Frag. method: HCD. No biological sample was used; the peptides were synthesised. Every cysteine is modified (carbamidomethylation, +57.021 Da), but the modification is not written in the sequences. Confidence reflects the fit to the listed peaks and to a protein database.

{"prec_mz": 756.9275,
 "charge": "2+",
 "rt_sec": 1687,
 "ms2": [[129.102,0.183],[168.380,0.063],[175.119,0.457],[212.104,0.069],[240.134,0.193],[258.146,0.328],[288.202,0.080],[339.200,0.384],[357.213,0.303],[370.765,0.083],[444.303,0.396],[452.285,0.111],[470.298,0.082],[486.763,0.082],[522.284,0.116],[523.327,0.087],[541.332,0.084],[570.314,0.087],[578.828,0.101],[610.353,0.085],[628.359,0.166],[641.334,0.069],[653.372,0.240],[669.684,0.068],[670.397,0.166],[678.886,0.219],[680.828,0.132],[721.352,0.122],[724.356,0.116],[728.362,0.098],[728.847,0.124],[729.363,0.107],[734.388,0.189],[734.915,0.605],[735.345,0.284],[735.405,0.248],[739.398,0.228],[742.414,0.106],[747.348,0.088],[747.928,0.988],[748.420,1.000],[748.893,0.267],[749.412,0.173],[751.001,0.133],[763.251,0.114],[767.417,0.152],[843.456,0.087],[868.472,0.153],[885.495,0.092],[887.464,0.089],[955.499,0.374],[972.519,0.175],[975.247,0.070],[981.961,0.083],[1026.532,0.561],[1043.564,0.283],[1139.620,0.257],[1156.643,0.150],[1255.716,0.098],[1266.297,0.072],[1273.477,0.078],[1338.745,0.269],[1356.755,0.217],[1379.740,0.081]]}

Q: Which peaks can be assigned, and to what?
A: 175.12 is y1; 444.30 is y3; 670.40 is y5; 885.50 is y7; 972.52 is y8; 486.76 is y8 2+; 1043.56 is y9; 522.28 is y9 2+; 1156.64 is y10; 578.83 is y10 2+; 1255.72 is y11; 1356.76 is y12; 678.89 is y12 2+; 258.15 is b3; 357.21 is b4; 470.30 is b5; 541.33 is b6; 628.36 is b7; 843.46 is b9; 1338.75 is b13; 653.37 is y5-NH3; 767.42 is y6-NH3; 868.47 is y7-NH3; 955.50 is y8-NH3; 1026.53 is y9-NH3; 1139.62 is y10-NH3; 570.31 is y10-NH3 2+; 240.13 is b3-H2O; 339.20 is b4-H2O; 452.29 is b5-H2O; 523.33 is b6-H2O; 610.35 is b7-H2O; 129.10 is a2; 747.93 is precursor-H2O 2+; 748.42 is precursor-NH3 2+; 212.10 is internal NP

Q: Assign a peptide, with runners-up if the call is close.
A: GVTVIASTNPELRR [very strong]

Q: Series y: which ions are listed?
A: y1, y3, y5, y7, y8, y9, y10, y11 and y12.

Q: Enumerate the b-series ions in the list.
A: b3, b4, b5, b6, b7, b9 and b13.